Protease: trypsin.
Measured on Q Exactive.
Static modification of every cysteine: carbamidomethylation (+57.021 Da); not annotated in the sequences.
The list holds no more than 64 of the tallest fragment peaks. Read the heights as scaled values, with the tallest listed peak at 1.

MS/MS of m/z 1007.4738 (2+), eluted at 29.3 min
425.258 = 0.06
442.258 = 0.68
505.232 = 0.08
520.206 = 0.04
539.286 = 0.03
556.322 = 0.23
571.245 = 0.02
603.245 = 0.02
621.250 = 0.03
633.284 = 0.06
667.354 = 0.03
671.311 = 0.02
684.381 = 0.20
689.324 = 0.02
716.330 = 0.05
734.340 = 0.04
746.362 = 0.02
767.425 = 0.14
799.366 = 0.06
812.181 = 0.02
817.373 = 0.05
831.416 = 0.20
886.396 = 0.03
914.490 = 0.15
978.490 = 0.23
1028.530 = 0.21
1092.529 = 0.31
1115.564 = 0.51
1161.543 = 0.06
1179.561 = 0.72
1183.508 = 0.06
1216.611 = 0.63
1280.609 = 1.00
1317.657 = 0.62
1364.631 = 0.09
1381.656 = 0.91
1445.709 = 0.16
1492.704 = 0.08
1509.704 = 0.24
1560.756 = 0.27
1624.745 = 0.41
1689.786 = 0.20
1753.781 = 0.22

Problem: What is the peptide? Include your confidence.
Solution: LFEDQTTSNFM[Oxidation]QNPGIR, near certain, 99%

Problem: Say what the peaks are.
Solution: [(1280.609, "y11"), (1381.656, "y12"), (1179.561, "y10"), (1216.611, "y11-CH4SO"), (1317.657, "y12-CH4SO"), (1115.564, "y10-CH4SO"), (1624.745, "y14"), (1092.529, "y9"), (1509.704, "y13"), (978.490, "y8"), (556.322, "y5"), (1753.781, "y15"), (1028.530, "y9-CH4SO"), (684.381, "y6"), (1689.786, "y15-CH4SO"), (831.416, "y7"), (1445.709, "y13-CH4SO"), (914.490, "y8-CH4SO"), (1364.631, "y12-NH3"), (505.232, "b4"), (633.284, "b5"), (1161.543, "y10-H2O"), (817.373, "b7-H2O"), (716.330, "b6-H2O"), (520.206, "internal-FEDQ"), (734.340, "b6"), (667.354, "y6-NH3"), (746.362, "y13-H2O^2+")]

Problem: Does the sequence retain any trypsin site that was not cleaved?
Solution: There are none.

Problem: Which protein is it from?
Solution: (thale cress) hypothetical protein (At5g14970, A0A7G2F7N6), residues 290 to 306 (shared; other genes: 3).

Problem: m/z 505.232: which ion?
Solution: Ion b4 is the peak at m/z 505.232: the first 4 residues (LFED), charge 1+.